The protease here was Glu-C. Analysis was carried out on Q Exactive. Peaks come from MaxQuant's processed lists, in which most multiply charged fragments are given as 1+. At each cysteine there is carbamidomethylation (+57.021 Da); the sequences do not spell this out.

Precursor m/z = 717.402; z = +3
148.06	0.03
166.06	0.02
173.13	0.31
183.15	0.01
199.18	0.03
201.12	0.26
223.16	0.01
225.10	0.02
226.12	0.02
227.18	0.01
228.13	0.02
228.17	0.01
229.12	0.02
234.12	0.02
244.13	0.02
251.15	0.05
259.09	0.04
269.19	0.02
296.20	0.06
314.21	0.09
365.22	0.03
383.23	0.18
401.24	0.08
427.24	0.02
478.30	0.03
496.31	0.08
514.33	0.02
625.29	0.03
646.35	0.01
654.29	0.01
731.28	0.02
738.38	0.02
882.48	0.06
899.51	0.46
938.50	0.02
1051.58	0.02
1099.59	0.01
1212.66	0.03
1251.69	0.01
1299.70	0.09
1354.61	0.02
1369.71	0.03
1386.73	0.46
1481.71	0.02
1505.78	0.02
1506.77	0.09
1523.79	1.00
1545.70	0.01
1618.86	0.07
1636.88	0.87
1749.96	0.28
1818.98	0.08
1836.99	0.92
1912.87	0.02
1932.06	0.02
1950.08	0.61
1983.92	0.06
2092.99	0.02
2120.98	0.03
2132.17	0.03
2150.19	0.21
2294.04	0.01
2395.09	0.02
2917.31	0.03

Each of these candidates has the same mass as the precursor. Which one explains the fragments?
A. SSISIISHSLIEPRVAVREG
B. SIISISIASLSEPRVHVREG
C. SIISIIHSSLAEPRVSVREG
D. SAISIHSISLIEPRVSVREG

Pick C, SIISIIHSSLAEPRVSVREG.

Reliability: firm
Labelled peaks: 173.13 [a2], 199.18 [int(II-CO)], 201.12 [b2], 223.16 [int(IH-CO)], 225.10 [int(HS)], 227.18 [int(II)], 251.15 [int(IH)], 296.20 [b3-H2O], 314.21 [b3], 383.23 [b4-H2O], 401.24 [b4], 496.31 [b5-H2O], 514.33 [b5], 646.35 [y6], 882.48 [y8-NH3], 899.51 [y8], 1099.59 [y10], 1212.66 [y11], 1251.69 [b12], 1299.70 [y12], 1369.71 [y13-NH3], 1386.73 [y13], 1505.78 [y14-H2O], 1506.77 [y14-NH3], 1523.79 [y14], 1618.86 [y15-H2O], 1636.88 [y15], 1749.96 [y16], 1818.98 [y17-H2O], 1836.99 [y17], 1932.06 [y18-H2O], 1950.08 [y18], 2150.19 [precursor]